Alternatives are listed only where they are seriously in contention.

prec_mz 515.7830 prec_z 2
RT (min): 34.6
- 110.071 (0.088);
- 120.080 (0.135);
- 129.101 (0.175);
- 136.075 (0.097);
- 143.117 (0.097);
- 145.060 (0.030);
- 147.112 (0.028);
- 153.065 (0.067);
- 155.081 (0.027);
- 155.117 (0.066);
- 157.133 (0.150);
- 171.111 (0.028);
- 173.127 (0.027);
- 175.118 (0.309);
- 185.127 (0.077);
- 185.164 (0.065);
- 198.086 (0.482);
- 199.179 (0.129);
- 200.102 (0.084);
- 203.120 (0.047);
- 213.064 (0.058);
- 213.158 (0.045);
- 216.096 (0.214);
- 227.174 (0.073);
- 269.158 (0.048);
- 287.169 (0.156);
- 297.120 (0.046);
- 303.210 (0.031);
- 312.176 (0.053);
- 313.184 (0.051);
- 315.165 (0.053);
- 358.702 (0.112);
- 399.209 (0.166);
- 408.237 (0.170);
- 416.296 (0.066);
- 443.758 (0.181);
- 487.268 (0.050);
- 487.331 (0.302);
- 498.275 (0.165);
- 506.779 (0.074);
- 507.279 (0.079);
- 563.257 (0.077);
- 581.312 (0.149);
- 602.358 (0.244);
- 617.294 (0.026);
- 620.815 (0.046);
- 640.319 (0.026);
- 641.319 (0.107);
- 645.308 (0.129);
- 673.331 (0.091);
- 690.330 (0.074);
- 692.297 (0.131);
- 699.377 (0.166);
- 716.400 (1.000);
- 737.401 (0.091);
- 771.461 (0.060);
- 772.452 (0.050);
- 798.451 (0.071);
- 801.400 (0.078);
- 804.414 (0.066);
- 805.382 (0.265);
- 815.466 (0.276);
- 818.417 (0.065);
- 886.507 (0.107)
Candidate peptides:
  GSAVNDALKR 99%
Molecular formula: C42H75N15O15
Monoisotopic mass: 1029.5567 Da
Mass error: -5.1 ppm
Backbone bonds with an ion: 9 of 9
Taxon: Homo sapiens
Precursor neutral mass: 1029.551 Da
Identified fragments: 175.118 (y_1); 303.210 (y_2); 416.296 (y_3); 487.331 (y_4); 602.358 (y_5); 716.400 (y_6); 358.702 (y_6++); 815.466 (y_7); 408.237 (y_7++); 886.507 (y_8); 443.758 (y_8++); 487.268 (y_9++); 145.060 (b_2); 216.096 (b_3); 315.165 (b_4); 699.377 (y_6-NH3); 798.451 (y_7-NH3); 198.086 (b_3-H2O); 287.169 (a_4); 506.779 (p-H2O++); 143.117 (int AV-CO); 157.133 (int AL-CO); 171.111 (int AV); 185.127 (int AL); 507.279 (p-H2O++ M+1)

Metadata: Sampled organism(s): Homo sapiens. The spectra were recorded with HCD fragmentation.